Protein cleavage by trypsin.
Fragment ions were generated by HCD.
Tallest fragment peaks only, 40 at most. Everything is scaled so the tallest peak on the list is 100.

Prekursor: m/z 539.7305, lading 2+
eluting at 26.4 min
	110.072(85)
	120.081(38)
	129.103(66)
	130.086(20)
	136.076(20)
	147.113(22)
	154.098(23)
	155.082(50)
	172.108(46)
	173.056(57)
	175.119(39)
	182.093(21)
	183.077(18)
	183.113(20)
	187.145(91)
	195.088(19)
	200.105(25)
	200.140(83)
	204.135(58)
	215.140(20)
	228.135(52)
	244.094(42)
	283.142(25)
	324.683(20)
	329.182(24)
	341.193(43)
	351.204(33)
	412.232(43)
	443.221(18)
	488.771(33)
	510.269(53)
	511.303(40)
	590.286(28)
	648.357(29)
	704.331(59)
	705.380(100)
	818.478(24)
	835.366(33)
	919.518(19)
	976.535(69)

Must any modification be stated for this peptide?
None.

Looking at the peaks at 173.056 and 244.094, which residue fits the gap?
Spacing 71.038 -> alanine (A), residue mass 71.037.

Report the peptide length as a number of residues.
Number of residues: 9.

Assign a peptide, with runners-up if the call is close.
1. DGAMNFMHR, 99%

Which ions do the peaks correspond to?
[(175.119, "y1 +R"), (443.221, "y3 +MH"), (590.286, "y4 +F"), (704.331, "y5 +N"), (835.366, "y6 +M"), (173.056, "b2 +DG"), (244.094, "b3 +A"), (110.072, "imm H"), (120.081, "imm F")]
Probably co-isolated: QATINIGTIGHVAHGK [z=3] - y1 147.113, b2 200.105, y2 204.135, y3 341.193, y4 412.232, y5 511.303, y6 648.357, y7 705.380, y9 919.518, y10 976.535